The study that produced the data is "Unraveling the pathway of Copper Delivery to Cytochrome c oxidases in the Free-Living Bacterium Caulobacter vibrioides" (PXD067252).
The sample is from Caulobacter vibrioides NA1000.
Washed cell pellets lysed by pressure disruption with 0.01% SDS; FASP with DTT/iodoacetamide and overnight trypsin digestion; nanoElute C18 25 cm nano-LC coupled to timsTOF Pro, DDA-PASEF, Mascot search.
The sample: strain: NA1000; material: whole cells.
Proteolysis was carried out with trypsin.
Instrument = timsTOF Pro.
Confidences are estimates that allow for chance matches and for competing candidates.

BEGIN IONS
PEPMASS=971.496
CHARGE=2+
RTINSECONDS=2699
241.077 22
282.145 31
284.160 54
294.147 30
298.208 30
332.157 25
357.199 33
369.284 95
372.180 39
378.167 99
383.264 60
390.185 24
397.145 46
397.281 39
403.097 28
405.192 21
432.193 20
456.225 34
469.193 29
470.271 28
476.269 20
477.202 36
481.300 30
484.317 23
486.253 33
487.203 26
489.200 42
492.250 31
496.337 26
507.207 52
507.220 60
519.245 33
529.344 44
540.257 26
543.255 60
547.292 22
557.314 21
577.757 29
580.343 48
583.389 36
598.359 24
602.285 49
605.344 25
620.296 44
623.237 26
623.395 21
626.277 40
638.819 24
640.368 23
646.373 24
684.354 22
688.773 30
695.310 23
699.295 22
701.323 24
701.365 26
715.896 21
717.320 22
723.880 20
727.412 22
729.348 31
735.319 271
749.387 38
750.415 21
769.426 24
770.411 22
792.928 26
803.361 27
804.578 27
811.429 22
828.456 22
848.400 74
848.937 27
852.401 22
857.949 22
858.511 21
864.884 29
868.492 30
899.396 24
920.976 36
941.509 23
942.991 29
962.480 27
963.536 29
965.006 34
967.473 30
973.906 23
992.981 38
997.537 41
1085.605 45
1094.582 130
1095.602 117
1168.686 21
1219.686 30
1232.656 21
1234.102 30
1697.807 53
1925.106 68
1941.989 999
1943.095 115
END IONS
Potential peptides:
* TFEELDIPEVLLSGDHK (confidence 99%)
Modifications: none
Matched intensity: 45%
Bonds covered: 11 of 16
Organism: Caulobacter vibrioides
Neutral mass: 1940.977 Da
Marked peaks: 1941.989: precursor+; 735.319: b6+; 1094.582: y10+; 378.167: b3+; 848.400: b7+; 543.255: y5+; 507.207: b4+; 602.285: b5-H2O+; 620.296: b5+; 489.200: b4-H2O+; 997.537: y9+; 372.180: int EEL; 920.976: y16++; 456.225: y4+; 519.245: int FEEL; 868.492: y8+; 962.480: precursor-H2O++; 487.203: int EELD; 769.426: y7+; 717.320: b6-H2O+